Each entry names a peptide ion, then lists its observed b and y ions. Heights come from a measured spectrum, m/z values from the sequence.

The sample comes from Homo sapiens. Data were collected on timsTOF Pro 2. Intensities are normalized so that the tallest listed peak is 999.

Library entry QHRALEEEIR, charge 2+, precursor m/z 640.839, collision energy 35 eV
{288.2030, 692} y2
{675.3308, 999} y5
{788.4149, 446} y6
{993.4749, 577} b8
{1015.5531, 400} y8
{1106.5588, 169} b9
{1152.6119, 384} y9

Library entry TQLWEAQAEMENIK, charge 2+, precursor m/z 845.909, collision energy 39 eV
{230.1135, 999} b2
{343.1976, 507} b3
{374.2398, 377} y3
{503.2824, 345} y4
{529.2769, 115} b4
{634.3229, 261} y5
{658.3195, 303} b5
{729.3566, 282} b6
{763.3655, 345} y6
{834.4026, 261} y7
{857.4152, 68} b7
{928.4523, 105} b8
{962.4612, 298} y8
{1033.4983, 110} y9
{1162.5409, 58} y10
{1348.6201, 298} y11
{1431.6208, 277} b12
{1461.7042, 225} y12

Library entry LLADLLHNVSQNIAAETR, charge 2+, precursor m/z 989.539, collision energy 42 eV
{276.1666, 526} y2
{405.2092, 237} y3
{413.2395, 692} b4
{476.2463, 596} y4
{547.2834, 500} y5
{639.4076, 438} b6
{774.4105, 394} y7
{776.4665, 456} b7
{989.5010, 999} y9
{989.5778, 675} b9
{1088.5695, 587} y10
{1202.6124, 552} y11
{1204.6685, 298} b11
{1339.6713, 272} y12
{1502.8325, 263} b14